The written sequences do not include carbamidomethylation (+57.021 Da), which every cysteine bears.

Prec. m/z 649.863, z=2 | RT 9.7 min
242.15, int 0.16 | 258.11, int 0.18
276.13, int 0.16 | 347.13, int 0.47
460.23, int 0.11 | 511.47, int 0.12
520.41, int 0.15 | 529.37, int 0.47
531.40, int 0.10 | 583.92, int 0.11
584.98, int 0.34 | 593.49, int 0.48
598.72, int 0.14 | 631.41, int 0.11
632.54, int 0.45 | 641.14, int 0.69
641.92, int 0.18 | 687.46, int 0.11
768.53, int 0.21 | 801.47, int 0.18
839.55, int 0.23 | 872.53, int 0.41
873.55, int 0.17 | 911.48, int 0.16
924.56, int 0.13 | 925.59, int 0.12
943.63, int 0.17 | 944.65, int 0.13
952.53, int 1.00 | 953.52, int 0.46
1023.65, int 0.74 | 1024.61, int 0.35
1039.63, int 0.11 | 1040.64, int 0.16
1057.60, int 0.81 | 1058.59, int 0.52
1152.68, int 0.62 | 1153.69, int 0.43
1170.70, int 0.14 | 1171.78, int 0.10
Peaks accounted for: 276.13 is y_2 +EK; 347.13 is y_3 +A; 460.23 is y_4 +I; 531.40 is y_5 +A; 687.46 is y_6 +R; 801.47 is y_7 +N; 872.53 is y_8 +A; 943.63 is y_9 +A; 1057.60 is y_10 +N; 529.37 is y_10^2+; 593.49 is y_11^2+ +Q; 242.15 is b_2 +IQ; 768.53 is b_7; 839.55 is b_8 +A; 952.53 is b_9 +I; 1023.65 is b_10 +A; 1152.68 is b_11 +E; 258.11 is y_2-18; 1039.63 is y_10-18; 1040.64 is y_10-17; 520.41 is y_10-18^2+; 924.56 is a_9; 641.14 is p-18^2+; 873.55 is y_8 isotope; 944.65 is y_9 isotope; 953.52 is b_9 isotope; 1024.61 is b_10 isotope; 1058.59 is y_10 isotope; 1153.69 is b_11 isotope
Interpretation: IQNAANRAIAEK [0.99]
Mods: none
Calculated monoisotopic mass: 1297.7102 Da
Backbone bonds with an ion: 11 of 11
Organism: Bacillus subtilis
Precursor neutral mass: 1297.711 Da
Residues the ladder does not order: none

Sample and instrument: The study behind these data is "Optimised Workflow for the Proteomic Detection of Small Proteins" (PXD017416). Sample species: Bacillus subtilis subsp. subtilis str. 168. Experimental condition: strain: 168 trp+; material: cells (intracellular proteins); extract: Lys-C digest; method: LTQ Orbitrap Elite, CID. The method of fragmentation was CID. Fragment masses are of low resolution, good to about 0.5 m/z.